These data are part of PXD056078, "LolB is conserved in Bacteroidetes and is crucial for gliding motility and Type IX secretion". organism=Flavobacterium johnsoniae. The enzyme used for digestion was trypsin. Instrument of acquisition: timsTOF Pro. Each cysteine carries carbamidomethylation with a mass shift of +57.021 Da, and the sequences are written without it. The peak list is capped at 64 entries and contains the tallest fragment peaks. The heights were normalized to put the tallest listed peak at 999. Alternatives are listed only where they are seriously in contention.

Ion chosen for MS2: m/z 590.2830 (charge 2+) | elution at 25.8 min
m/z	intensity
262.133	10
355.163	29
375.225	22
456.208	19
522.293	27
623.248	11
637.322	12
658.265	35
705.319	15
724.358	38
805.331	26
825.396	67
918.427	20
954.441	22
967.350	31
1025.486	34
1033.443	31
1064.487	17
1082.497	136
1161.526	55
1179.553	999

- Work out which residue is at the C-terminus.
  Lysine, i.e. K.

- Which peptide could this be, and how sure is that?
  PGAETSDFLDK (0.99)

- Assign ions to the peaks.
  - 375.225: y3+
- 522.293: y4+
- 637.322: y5+
- 724.358: y6+
- 825.396: y7+
- 954.441: y8+
- 1025.486: y9+
- 1082.497: y10+
- 355.163: b4+
- 456.208: b5+
- 658.265: b7+
- 805.331: b8+
- 918.427: b9+
- 1033.443: b10+
- 1064.487: y10-H2O+
- 1179.553: precursor+

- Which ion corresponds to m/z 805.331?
  At m/z 805.331 the ion is b8+, which denotes the first 8 residues (PGAETSDF), charge 1+.

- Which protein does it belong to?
  Protein translocase subunit SecY (secY, A0A1M7D911), residues 359 to 369.